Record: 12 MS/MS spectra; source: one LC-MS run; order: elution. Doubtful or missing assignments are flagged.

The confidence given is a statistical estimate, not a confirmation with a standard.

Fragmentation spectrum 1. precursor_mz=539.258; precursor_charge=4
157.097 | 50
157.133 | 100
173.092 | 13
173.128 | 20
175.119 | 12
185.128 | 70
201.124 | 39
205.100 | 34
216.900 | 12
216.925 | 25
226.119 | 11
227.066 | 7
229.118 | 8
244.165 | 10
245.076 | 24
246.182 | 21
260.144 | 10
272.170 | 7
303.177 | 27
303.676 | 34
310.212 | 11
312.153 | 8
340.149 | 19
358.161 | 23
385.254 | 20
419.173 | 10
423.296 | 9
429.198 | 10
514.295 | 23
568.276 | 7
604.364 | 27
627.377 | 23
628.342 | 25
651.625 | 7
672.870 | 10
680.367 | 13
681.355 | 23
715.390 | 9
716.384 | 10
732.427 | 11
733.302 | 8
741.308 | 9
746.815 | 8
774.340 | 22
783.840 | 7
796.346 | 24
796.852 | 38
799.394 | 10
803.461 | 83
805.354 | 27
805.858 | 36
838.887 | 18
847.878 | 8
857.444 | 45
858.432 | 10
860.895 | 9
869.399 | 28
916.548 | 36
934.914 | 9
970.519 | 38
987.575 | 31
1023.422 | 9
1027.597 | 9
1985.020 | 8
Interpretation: IATMKGDTITVADFYNEVK with a calcium ion in place of two protons (+37.947 Da); the site is not settled (40%)
Fragment assignments: a_2 (157.13), b_2 (185.13), y_2 (246.18), y_6^2+ (419.17), y_14-H2O^2+ (796.35), y_14-NH3^2+ (796.85), y_14^2+ (805.35), y_14^2+ 13C (805.86), y_15-NH3^2+ (860.90), y_15^2+ (869.40), y_16^2+ (934.91), y_8 (1023.42)

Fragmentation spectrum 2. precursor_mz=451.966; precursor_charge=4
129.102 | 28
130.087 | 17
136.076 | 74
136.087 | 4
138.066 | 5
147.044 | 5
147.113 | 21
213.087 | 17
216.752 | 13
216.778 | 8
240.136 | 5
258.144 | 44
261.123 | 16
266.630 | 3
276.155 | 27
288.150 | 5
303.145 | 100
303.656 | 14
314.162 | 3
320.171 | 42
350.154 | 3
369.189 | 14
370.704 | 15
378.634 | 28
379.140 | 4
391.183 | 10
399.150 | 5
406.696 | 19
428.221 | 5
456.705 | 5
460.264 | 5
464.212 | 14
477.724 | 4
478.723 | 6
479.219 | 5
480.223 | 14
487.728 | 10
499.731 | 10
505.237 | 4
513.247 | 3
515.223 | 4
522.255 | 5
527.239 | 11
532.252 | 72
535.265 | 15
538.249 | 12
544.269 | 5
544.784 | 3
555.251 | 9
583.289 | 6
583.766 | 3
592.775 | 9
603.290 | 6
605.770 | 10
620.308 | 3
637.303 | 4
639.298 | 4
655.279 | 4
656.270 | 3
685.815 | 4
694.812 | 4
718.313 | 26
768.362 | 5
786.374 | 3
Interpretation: no confident match

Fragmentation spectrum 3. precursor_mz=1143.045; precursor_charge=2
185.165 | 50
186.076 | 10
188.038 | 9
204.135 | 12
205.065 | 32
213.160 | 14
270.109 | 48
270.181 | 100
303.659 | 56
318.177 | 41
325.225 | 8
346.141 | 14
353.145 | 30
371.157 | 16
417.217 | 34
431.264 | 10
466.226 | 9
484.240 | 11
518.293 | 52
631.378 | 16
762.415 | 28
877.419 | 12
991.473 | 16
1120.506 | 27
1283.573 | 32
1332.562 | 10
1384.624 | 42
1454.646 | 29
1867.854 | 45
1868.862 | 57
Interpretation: VIGM(ox)PGDTITYENDMLSINGK as its M+1 isotope (99%)
Mods: oxidation on M4
Fragment assignments: a_2 (185.17), y_2 (204.14), int GM(ox) (205.07), b_2 (213.16), int PGD (270.11), b_3 (270.18), y_3 (318.18), int PGDT (371.16), b_4 (417.22), y_4 (431.26), int PGDTI (484.24), y_5 (518.29), y_6 (631.38), y_7 (762.42), y_9 (991.47), y_11 (1283.57), y_12 (1384.62), y_17 (1867.85), y_17 13C (1868.86)

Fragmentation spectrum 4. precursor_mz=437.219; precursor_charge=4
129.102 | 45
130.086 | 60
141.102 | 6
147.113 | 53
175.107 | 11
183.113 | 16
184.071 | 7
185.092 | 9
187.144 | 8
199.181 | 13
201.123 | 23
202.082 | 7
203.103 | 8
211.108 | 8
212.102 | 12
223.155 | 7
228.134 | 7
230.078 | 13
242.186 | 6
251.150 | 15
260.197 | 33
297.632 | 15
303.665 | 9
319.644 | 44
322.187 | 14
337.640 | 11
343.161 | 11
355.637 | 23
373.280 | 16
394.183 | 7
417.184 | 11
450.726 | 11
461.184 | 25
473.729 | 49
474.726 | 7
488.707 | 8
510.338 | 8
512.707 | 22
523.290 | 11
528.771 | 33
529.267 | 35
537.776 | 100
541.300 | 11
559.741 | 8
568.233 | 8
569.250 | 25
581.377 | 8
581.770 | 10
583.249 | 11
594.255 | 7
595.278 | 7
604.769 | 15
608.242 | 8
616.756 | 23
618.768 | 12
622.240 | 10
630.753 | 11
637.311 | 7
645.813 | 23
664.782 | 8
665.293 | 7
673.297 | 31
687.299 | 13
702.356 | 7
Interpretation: INDLTDPNMLAHLLK with a calcium ion in place of two protons (+37.947 Da) (unlocalised) (90%)
Fragment assignments: y_1-H2O (129.10), y_1-NH3 (130.09), y_1 (147.11), y_3^2+ (187.14), b_2-NH3 (211.11), b_2 (228.13), y_2-H2O (242.19), y_2 (260.20), int LAH (322.19), b_3 (343.16), y_3 (373.28), y_4 (510.34), y_5 (581.38), y_11^2+ (645.81), b_12^2+ (687.30), y_12^2+ (702.36)

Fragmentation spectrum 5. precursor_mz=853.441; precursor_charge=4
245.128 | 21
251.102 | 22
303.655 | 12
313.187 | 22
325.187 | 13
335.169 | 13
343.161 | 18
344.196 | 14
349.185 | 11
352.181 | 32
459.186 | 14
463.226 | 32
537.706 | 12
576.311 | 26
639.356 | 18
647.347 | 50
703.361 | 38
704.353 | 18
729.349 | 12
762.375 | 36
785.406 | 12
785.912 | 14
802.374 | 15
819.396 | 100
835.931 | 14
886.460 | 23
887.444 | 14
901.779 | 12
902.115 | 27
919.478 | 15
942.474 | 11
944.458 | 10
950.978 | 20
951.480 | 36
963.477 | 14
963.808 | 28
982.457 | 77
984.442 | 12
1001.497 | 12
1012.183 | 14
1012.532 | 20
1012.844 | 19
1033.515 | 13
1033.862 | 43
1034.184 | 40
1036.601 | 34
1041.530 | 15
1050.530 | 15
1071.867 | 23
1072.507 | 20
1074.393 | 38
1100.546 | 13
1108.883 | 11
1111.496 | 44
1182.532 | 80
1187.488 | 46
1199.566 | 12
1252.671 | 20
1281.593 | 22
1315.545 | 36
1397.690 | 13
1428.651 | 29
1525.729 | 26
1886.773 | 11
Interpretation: VVNPLGQPVDGLGEIETTATRPVEAAAPGVM(ox)QR + a sodium ion in place of a proton (+21.982 Da) (site open) (40%)
Fragment assignments: y_5^2+ (303.66), b_3 (313.19), y_6^2+ (352.18), y_6-CH4SO (639.36), y_6 (703.36), y_15^2+ (785.41), y_15^2+ 13C (785.91), y_16^2+ (835.93), y_17^2+ (886.46), y_26^3+ (901.78), y_26^3+ 13C (902.12), y_18-NH3^2+ (942.47), y_27^3+ (944.46), y_18^2+ (950.98), y_18^2+ 13C (951.48), y_28^3+ (963.48), y_28^3+ 13C (963.81), y_30^3+ (1033.52), b_10 (1041.53), y_21^2+ (1100.55), b_14 (1397.69)

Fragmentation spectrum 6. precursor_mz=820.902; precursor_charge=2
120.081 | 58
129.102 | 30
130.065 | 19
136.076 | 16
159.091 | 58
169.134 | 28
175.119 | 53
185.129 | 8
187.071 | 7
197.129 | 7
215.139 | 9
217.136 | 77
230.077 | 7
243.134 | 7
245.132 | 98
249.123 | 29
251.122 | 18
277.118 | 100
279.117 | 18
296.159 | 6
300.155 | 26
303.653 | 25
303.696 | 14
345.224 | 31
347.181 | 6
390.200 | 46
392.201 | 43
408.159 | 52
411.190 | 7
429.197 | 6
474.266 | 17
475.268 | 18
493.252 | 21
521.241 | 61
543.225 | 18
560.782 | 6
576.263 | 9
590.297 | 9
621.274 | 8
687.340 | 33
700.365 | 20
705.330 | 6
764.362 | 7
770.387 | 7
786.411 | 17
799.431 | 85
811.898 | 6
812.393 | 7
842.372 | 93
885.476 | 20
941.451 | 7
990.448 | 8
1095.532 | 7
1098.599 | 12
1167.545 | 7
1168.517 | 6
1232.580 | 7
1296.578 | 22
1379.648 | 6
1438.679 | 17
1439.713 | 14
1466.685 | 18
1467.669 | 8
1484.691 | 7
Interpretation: IMFEIADVPEEVAR, carrying a sodium ion in place of a proton (+21.982 Da) at an undetermined site (90%)
Fragment assignments: imm F (120.08), int VP-CO (169.13), y_1 (175.12), int IA (185.13), int VP (197.13), int EI-CO (215.14), a_2 (217.14), int EI (243.13), b_2 (245.13), int FE-CO (249.12), int MF-CO (251.12), int FE (277.12), int MF (279.12), int EVA (300.16), y_3 (345.22), int FEI (390.20), b_3 (392.20), int MFE (408.16), int EEVA (429.20), y_4 (474.27), b_4 (521.24), y_10^2+ (560.78), y_6 (700.37), y_13^2+ (764.36), y_7 (799.43), precursor-H2O^2+ (811.90), precursor-NH3^2+ (812.39), b_7 (842.37), b_8 (941.45), y_9-NH3 (990.45), b_10 (1167.55), y_11-NH3 (1232.58), b_11 (1296.58), y_12-NH3 (1379.65), b_13 (1466.69)

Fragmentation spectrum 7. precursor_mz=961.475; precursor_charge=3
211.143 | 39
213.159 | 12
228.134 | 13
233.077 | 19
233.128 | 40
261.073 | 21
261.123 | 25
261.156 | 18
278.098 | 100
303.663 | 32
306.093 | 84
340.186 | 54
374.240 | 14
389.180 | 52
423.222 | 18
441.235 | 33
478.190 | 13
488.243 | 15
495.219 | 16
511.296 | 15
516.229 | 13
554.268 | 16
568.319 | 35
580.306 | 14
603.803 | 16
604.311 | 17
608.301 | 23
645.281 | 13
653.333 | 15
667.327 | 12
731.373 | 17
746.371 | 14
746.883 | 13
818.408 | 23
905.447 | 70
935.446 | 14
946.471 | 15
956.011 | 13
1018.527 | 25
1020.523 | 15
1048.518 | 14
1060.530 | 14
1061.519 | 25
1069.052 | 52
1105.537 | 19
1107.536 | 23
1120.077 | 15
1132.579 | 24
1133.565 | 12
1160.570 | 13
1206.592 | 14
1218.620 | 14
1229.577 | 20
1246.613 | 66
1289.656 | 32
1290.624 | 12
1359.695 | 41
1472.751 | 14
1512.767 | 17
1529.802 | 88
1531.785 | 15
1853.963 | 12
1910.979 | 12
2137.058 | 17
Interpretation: MC(pam)PIETPEGPNIGLINNLSSYGHLNK (70%)
Fragment assignments: int PI (211.14), int NI (228.13), y_2 (261.16), a_2 (278.10), b_2 (306.09), int PIE (340.19), y_3 (374.24), int PIET (441.24), int PEGPN (495.22), y_4 (511.30), b_4 (516.23), y_5 (568.32), int PEGPNI (608.30), b_5 (645.28), int PIETPE (667.33), y_6 (731.37), y_7 (818.41), y_8 (905.45), y_18^2+ (956.01), y_9 (1018.53), y_19^2+ (1020.52), y_20-NH3^2+ (1060.53), y_20^2+ (1069.05), y_10 (1132.58), y_11-NH3 (1229.58), y_11 (1246.61), y_12 (1359.70), y_14-NH3 (1512.77), y_14 (1529.80), y_17 (1853.96), y_18 (1910.98)

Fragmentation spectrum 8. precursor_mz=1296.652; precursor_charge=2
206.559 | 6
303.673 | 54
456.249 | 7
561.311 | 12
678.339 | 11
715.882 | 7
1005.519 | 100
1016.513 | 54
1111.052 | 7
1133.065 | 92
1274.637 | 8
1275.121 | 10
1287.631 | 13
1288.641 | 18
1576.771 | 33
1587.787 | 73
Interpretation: no peptide assigned

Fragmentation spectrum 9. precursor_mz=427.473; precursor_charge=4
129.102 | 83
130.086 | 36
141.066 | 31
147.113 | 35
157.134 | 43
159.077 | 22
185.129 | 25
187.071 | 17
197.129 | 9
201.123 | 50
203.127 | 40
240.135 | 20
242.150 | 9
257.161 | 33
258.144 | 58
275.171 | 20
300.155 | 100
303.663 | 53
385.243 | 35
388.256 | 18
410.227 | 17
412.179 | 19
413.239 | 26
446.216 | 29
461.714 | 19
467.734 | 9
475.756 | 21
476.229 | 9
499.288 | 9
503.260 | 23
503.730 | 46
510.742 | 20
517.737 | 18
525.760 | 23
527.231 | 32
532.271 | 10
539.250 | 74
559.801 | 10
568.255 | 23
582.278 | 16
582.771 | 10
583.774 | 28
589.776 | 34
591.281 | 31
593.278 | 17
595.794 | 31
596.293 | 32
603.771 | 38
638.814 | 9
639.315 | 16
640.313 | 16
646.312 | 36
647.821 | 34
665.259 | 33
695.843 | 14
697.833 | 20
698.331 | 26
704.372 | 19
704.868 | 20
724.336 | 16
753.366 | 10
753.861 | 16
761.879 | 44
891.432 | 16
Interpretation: LADIIMVLAPDEIQK and a calcium ion in place of two protons (+37.947 Da), position not fixed by the fragments (90%)
Fragment assignments: y_1-H2O (129.10), y_1-NH3 (130.09), y_1 (147.11), a_2 (157.13), b_2 (185.13), y_2-H2O (257.16), y_2-NH3 (258.14), y_2 (275.17), b_3 (300.16), a_4 (385.24), y_3 (388.26), b_4 (413.24), y_8^2+ (476.23), y_4-H2O (499.29), y_9^2+ (525.76), y_10-H2O^2+ (582.28), y_10-NH3^2+ (582.77), y_10^2+ (591.28), y_11-H2O^2+ (638.81), y_11-NH3^2+ (639.32), y_11^2+ (647.82), y_12^2+ (704.37), y_12^2+ 13C (704.87), y_13-NH3^2+ (753.37), y_13-NH3^2+ 13C (753.86), y_13^2+ (761.88)

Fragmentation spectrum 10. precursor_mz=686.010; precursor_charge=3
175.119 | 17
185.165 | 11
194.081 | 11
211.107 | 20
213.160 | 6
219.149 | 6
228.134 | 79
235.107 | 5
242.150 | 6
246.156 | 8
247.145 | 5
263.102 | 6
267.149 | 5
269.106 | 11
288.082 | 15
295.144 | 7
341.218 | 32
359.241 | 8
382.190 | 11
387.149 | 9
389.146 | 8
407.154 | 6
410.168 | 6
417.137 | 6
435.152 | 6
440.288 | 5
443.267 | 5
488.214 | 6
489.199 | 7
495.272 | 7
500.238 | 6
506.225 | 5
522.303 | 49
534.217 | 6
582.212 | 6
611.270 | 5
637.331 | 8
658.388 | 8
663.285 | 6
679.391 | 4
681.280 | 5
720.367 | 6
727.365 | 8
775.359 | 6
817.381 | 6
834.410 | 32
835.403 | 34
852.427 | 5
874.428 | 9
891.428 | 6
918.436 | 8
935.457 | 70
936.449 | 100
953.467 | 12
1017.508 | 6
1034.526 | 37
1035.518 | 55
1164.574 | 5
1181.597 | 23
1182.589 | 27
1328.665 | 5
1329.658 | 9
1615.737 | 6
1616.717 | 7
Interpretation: not identified

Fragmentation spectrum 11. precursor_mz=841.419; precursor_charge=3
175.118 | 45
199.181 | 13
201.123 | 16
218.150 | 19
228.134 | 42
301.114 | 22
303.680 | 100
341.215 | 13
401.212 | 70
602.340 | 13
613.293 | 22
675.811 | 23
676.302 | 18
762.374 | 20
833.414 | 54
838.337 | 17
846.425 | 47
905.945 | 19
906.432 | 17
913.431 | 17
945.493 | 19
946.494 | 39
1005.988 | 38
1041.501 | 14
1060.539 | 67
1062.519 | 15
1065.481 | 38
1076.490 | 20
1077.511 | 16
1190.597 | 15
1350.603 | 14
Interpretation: VNGQLTVSENVADLGGLAC(cam)ALEAAK with a sodium ion in place of a proton (+21.982 Da); the site is not settled (40%)
Fragment assignments: y_2-NH3 (201.12), y_2 (218.15), int LGG (228.13), int LGGL (341.22), y_6 (602.34), y_7 (762.37), y_8 (833.41), y_18^2+ (905.95), y_9 (946.49), y_20^2+ (1005.99), y_11 (1060.54), y_21^2+ (1062.52)

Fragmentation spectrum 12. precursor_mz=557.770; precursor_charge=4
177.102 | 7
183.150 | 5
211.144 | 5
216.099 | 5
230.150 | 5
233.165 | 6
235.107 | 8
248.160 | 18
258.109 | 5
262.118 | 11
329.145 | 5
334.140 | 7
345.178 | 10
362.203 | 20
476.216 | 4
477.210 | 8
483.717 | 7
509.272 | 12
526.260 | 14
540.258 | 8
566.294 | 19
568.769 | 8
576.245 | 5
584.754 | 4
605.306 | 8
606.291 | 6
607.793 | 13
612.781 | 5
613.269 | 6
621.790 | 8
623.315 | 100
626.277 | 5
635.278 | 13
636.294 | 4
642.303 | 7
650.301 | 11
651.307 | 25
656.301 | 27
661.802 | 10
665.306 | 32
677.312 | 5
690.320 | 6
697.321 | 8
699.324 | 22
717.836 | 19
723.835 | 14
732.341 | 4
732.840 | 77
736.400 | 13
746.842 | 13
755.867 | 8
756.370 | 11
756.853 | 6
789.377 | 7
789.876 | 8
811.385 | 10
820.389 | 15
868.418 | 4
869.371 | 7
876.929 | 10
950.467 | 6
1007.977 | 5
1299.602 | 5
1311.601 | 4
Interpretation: AAADFLEIPLYSYLGGFNTK with a calcium ion in place of two protons (+37.947 Da); the site is not settled (90%)
Fragment assignments: y_2-H2O (230.15), y_2 (248.16), int AAD (258.11), int GGF (262.12), b_4 (329.15), int ADF (334.14), y_3-NH3 (345.18), y_3 (362.20), b_5 (476.22), y_4 (509.27), y_5 (566.29), y_6-H2O (605.31), y_6-NH3 (606.29), y_6 (623.32), y_7 (736.40), y_14-H2O^2+ (811.39), y_14^2+ (820.39), y_15-NH3^2+ (868.42), b_8 (869.37), y_15^2+ (876.93), y_16^2+ (950.47), y_17^2+ (1007.98), b_12-H2O (1311.60)

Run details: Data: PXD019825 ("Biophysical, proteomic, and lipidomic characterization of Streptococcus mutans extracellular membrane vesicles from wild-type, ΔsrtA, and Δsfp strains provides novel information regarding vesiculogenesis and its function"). The material is from Streptococcus mutans serotype C. Sample conditions: material: cytoplasmic membrane; medium: Terleckyj defined medium; genotype: wild type. Protease: trypsin. Data were collected on Q Exactive HF.